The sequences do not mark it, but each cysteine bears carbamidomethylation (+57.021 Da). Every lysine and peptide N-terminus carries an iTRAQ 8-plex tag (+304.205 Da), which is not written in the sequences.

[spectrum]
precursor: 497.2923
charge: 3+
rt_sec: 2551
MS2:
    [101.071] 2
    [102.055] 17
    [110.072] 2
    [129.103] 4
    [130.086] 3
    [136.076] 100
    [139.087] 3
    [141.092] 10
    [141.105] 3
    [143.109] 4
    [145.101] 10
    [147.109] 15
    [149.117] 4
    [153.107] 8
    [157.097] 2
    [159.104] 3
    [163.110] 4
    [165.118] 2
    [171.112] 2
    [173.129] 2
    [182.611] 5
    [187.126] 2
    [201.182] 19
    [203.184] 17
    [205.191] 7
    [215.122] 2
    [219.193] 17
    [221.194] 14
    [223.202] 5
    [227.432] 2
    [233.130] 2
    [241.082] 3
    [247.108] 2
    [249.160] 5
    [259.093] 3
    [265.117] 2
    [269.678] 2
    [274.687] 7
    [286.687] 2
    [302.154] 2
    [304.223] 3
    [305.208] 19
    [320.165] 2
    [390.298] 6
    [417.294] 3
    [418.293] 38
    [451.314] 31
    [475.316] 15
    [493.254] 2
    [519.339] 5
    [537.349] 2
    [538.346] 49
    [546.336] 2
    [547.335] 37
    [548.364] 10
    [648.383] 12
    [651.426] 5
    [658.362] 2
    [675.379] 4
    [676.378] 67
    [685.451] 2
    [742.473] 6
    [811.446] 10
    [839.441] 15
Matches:
  IEEYISK (moderate, 80%)
  LEEYLSK (very weak, 15%)
Observed mass: 1488.855 Da
Fragment matches, assuming the first: 136.076 (immonium Y); 676.378 (b3); 538.346 (y2); 418.293 (b1); 547.335 (b2); 451.314 (y1); 305.208 (cleaved tag); 102.055 (immonium E); 839.441 (b4); 648.383 (a3); 811.446 (a4); 390.298 (a1); 651.426 (y3); 519.339 (a2); 269.678 (y2++); 658.362 (b3-H2O)

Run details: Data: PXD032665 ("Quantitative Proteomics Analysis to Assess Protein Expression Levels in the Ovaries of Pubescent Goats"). This one is from Capra hircus. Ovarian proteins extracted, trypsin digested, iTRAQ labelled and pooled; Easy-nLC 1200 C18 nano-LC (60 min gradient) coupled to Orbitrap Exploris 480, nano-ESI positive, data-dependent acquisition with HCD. Sample conditions: strain: Anhui white goat; material: ovary; itraq mix: prepubertal and pubertal ovaries. Proteins were cut into peptides with trypsin.